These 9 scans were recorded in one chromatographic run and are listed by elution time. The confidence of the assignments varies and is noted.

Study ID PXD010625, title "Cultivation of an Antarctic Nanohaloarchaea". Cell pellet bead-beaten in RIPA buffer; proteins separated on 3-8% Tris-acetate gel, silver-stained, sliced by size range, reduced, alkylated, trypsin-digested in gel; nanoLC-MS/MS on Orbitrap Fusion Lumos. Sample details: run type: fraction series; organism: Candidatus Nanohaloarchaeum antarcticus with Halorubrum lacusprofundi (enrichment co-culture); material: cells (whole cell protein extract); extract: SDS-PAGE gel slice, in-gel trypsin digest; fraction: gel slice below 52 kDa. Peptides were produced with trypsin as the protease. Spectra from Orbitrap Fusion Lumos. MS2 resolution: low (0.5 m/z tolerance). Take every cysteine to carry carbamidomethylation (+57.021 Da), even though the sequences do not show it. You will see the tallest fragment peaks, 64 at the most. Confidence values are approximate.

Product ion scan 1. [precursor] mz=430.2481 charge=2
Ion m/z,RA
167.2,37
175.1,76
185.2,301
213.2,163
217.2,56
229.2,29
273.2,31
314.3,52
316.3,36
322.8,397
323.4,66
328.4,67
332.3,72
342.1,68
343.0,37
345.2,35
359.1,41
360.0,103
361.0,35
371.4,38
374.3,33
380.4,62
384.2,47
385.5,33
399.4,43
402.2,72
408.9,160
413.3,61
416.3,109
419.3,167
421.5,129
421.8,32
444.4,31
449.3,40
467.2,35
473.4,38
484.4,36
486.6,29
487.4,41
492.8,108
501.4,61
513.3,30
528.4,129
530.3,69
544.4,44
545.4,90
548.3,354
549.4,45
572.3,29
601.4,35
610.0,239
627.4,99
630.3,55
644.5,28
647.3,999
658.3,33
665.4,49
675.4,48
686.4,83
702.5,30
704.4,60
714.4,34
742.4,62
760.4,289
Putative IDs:
- VLVESNAK (prob. 85%)
Measured neutral mass: 858.482 Da
Residues whose order the peaks leave open: N6-K8
Peaks accounted for:
332.3  y3
419.3  y4
548.3  y5
647.3  y6
760.4  y7
213.2  b2
528.4  b5
402.2  y4-NH3
530.3  y5-H2O
630.3  y6-NH3
742.4  y7-H2O
185.2  a2
421.5  parent-H2O^2+
549.4  y5 isotope

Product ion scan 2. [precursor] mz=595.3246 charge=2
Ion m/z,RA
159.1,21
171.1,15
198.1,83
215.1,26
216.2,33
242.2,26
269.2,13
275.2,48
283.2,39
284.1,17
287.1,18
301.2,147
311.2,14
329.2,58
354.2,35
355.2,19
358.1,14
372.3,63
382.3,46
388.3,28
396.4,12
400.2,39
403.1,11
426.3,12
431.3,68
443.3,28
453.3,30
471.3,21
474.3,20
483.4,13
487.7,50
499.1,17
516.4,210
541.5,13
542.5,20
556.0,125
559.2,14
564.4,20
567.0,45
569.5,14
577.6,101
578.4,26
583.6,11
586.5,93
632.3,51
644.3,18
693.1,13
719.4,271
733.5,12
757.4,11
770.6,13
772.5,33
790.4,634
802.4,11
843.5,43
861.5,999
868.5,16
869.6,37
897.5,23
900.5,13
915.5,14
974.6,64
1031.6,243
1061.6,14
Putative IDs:
- NTITNEELKK (prob. 50%)
Measured neutral mass: 1188.635 Da
Peaks accounted for:
275.2  y2
388.3  y3
861.5  y7
431.3  y7^2+
974.6  y8
487.7  y8^2+
216.2  b2
329.2  b3
843.5  y7-H2O
198.1  b2-H2O
897.5  b8-H2O
301.2  a3
586.5  parent-H2O^2+

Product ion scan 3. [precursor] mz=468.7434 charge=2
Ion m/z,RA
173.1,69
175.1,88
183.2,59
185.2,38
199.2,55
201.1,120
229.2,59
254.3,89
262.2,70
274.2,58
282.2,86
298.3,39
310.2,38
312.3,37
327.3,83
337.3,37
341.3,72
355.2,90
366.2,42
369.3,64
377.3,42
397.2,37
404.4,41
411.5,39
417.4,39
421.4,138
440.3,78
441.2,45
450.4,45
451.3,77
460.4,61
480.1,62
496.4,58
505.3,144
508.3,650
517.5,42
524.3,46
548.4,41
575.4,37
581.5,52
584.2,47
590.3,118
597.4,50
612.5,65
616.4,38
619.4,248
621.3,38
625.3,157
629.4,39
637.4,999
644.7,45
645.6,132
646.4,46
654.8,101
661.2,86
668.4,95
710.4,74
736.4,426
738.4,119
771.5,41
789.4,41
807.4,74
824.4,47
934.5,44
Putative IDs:
- EAVESFVR (prob. 99%)
Measured neutral mass: 935.472 Da
Residues whose order the peaks leave open: none
Peaks accounted for:
175.1  y1
274.2  y2
421.4  y3
508.3  y4
637.4  y5
736.4  y6
807.4  y7
201.1  b2
619.4  y5-H2O
789.4  y7-H2O
183.2  b2-H2O
282.2  b3-H2O
173.1  a2

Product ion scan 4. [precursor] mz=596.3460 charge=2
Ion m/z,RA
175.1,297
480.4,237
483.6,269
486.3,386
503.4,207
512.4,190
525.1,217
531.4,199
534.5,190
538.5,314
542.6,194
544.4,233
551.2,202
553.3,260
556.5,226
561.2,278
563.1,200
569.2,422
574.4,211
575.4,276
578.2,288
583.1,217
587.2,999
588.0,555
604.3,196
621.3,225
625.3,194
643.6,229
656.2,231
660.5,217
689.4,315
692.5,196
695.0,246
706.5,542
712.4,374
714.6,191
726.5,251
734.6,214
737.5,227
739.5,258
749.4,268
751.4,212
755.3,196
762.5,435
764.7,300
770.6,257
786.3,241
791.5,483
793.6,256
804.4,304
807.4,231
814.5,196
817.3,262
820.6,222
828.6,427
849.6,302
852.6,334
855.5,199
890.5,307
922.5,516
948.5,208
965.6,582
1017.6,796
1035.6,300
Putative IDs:
- RIPIPEPVDR (prob. 80%)
Measured neutral mass: 1190.677 Da
Peaks accounted for:
175.1  y1
486.3  y4
712.4  y6
922.5  y8
1035.6  y9
480.4  b4
706.5  b6
1017.6  b9
807.4  y7-H2O
689.4  b6-NH3
587.2  parent-H2O^2+

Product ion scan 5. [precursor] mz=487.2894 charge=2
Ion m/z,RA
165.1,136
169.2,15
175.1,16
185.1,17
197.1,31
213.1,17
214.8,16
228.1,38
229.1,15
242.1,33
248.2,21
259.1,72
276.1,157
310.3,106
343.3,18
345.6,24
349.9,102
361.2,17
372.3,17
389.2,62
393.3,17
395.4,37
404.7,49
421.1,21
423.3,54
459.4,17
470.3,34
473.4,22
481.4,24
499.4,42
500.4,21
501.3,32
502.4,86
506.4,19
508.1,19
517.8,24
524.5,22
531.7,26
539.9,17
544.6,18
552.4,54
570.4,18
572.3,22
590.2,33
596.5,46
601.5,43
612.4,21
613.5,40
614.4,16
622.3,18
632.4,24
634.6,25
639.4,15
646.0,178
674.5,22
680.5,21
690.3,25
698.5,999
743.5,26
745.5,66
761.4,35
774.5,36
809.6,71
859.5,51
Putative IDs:
- FQPVLIEK (prob. 80%)
Measured neutral mass: 972.564 Da
Peaks accounted for:
389.2  y3
502.4  y4
601.5  y5
698.5  y6
349.9  y6^2+
248.2  a2
276.1  b2 or y2

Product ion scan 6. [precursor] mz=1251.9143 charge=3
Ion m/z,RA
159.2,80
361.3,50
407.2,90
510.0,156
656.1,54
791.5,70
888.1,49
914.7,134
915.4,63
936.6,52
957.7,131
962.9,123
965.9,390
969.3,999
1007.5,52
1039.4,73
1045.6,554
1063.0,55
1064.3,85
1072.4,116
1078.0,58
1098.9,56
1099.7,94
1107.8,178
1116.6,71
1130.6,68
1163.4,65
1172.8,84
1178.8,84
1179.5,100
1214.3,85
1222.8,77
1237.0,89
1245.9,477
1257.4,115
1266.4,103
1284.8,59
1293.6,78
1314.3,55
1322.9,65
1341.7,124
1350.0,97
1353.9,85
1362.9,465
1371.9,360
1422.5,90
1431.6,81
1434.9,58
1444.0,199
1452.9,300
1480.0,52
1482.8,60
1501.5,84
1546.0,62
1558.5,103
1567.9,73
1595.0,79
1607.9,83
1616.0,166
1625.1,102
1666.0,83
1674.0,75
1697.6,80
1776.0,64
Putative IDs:
- GYWVDNDYPLSTEAPDFTSREYEARGPFESVR (prob. 90%)
Measured neutral mass: 3752.721 Da
Residues whose order the peaks leave open: G1-Y2, N6-D7, S11-E13, P15-D16, F17-E23, A24-R25, G26-E29, S30-R32
Peaks accounted for:
361.3  y3
791.5  y7
510.0  y9^2+
965.9  y16^2+
1072.4  y18^2+
1107.8  y19^2+
1266.4  y22^2+
1322.9  y23^2+
914.7  y24^3+
1452.9  y25^2+
969.3  y25^3+
1045.6  y27^3+
1625.1  y28^2+
1116.6  y29^3+
1178.8  y30^3+
407.2  b3
1697.6  b29^2+
1130.6  y10-NH3
1063.0  y18-H2O^2+
1257.4  y22-H2O^2+
962.9  y25-H2O^3+
1558.5  y27-H2O^2+
1616.0  y28-H2O^2+
1245.9  parent-H2O^3+
159.2  Imm-W

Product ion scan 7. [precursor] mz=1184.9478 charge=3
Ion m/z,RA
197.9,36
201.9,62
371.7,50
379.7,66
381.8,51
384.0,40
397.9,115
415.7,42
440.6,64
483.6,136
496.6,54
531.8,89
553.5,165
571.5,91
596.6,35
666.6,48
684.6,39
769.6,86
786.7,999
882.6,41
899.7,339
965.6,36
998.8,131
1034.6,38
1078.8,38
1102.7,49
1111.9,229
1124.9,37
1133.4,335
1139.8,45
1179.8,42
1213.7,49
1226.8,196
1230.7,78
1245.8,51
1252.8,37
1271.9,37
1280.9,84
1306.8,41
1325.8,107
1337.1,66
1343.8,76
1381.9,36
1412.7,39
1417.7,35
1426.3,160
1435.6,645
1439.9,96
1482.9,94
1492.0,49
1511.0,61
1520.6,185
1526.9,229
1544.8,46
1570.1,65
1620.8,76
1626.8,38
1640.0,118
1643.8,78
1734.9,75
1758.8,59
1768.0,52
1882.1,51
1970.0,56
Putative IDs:
- EAITVGIPVIAMCDSNNQLSNVDLVIPTNNKGR (prob. 99%)
Measured neutral mass: 3551.822 Da
Residues whose order the peaks leave open: E1-I3, P8-I10, A11-M12, C13-N16, N17-Q18, L24-V25, P27-R33
Peaks accounted for:
786.7  y7
899.7  y8
1111.9  y10
1226.8  y11
1325.8  y12
1439.9  y13
1526.9  y14
1640.0  y15
1882.1  y17
1179.8  y21^2+
1280.9  y23^2+
1435.6  y26^2+
1492.0  y27^2+
1520.6  y28^2+
1570.1  y29^2+
1620.8  y30^2+
571.5  b6
684.6  b7
769.6  y7-NH3
882.6  y8-NH3
1271.9  y23-H2O^2+
1426.3  y26-H2O^2+
1482.9  y27-H2O^2+
496.6  b5-H2O
553.5  b6-H2O
998.8  y9 or y18^2+

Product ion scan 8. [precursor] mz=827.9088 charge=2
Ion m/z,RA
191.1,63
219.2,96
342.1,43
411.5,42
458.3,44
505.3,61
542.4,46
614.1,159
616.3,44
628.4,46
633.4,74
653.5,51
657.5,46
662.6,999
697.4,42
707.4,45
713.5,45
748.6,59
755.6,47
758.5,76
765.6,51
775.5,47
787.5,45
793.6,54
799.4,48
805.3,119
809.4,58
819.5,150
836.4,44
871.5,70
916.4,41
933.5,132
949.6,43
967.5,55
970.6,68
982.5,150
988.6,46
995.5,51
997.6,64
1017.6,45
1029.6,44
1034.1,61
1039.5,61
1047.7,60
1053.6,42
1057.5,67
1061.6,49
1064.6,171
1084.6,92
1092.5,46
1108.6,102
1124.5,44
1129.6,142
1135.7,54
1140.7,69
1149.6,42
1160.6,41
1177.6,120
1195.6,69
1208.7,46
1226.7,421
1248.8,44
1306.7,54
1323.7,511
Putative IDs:
- SMLPPFYWNQMLK (prob. 95%)
Measured neutral mass: 1653.803 Da
Residues whose order the peaks leave open: S1-M2, N9-K13
Peaks accounted for:
633.4  y5
819.5  y6
982.5  y7
1129.6  y8
1226.7  y9
614.1  y9^2+
1323.7  y10
662.6  y10^2+
219.2  b2
836.4  b7
616.3  y5-NH3
1208.7  y9-H2O
1306.7  y10-NH3
191.1  a2
1108.6  a9

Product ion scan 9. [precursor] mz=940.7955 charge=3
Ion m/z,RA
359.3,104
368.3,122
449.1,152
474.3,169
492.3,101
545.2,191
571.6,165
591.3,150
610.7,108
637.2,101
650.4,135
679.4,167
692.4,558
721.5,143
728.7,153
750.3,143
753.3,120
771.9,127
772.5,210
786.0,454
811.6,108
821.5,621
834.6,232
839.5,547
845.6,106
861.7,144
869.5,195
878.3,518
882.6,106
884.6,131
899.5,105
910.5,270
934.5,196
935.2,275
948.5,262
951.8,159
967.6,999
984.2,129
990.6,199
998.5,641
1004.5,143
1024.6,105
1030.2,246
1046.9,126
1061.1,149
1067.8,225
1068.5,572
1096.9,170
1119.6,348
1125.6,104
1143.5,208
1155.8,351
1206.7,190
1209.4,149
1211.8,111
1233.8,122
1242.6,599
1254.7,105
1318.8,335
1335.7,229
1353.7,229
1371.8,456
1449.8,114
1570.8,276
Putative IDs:
- FGYPTIALQEESIESSTGAFFADLAR (prob. 99%)
Measured neutral mass: 2819.365 Da
Residues whose order the peaks leave open: F1-Y3, P4-I6, L8-I13, L24-R26
Peaks accounted for:
359.3  y3
474.3  y4
545.2  y5
692.4  y6
839.5  y7
910.5  y8
967.6  y9
1068.5  y10
1155.8  y11
1242.6  y12
1371.8  y13
368.3  b3
679.4  b6
750.3  b7
1449.8  b13
821.5  y7-H2O
845.6  b8-H2O
1318.8  b12-H2O
935.2  parent-H2O^3+